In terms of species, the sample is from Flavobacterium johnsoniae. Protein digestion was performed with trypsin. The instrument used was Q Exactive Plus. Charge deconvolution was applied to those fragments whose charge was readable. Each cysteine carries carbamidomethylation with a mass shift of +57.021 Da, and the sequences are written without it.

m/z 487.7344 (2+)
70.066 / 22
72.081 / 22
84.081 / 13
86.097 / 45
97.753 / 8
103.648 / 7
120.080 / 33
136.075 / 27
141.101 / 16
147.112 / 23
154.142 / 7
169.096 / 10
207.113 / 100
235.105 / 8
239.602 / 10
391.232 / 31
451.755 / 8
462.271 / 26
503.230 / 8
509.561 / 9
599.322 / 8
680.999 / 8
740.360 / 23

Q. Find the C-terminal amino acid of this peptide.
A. K, that is, lysine.

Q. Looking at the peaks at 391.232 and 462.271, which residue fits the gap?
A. The step is 71.039; alanine (A) has residue mass 71.037 and matches it.

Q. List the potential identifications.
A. SFYDAPFK
ID confidence: 98%
Next best: none in contention

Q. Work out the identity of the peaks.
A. 70.066 = immonium P; 84.081 = immonium K-NH3; 120.080 = immonium F; 136.075 = immonium Y; 141.101 = internal-AP-CO; 147.112 = y1; 169.096 = internal-AP; 207.113 = a2; 235.105 = b2; 391.232 = y3; 462.271 = y4; 740.360 = y6

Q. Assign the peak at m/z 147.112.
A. That peak, m/z 147.112, is y1: the last residue (K), charge 1+.

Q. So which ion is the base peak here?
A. At m/z 207.113 the ion is a2, which denotes the first 2 residues (SF), charge 1+, minus CO.